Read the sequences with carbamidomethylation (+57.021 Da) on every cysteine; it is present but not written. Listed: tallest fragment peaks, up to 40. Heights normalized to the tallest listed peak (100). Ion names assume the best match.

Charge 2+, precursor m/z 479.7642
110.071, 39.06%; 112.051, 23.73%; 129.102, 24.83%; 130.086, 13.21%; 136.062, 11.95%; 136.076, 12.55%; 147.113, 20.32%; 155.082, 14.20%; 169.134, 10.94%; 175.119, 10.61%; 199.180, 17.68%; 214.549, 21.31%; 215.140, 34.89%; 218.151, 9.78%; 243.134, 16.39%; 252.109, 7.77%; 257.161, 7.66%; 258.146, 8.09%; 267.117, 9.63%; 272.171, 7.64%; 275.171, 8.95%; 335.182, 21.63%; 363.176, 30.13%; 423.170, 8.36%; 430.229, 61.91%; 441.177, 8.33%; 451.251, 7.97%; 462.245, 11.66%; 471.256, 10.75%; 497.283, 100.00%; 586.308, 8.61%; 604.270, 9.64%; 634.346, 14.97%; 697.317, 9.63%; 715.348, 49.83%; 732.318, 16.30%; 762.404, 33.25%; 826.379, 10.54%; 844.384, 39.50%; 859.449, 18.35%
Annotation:
y1 +R	175.12
y2 +P	272.17
y4 +PQ	497.28
y5 +H	634.35
y7 +GA	762.40
y8 +P	859.45
y8^2	430.23
b5	462.25
a2	169.13
precursor-NH3^2	471.26
int PG	155.08
int HPQ	363.18
Imm-H	110.07
ID: VPGAHPQPR
Probability correct: 0.99
Mods: none
Formula: C42H67N15O11
Matched intensity: 45%
Backbone bonds with an ion: 6 of 8
Protein: Pericentrin (PCNT, O95613)
Position in protein: 1961-1969
Organism: Homo sapiens
Order not shown by the fragments: G3-A4, P6-Q7

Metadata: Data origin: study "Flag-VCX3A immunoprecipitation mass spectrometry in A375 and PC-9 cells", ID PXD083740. Sample species: Homo sapiens. Recorded for this sample: material: nuclear extract; genotype: doxycycline-inducible 3xFlag-VCX3A; extract: anti-Flag immunoprecipitate. Enzyme: trypsin. The spectra come from Q Exactive HF, and fragmentation was by HCD.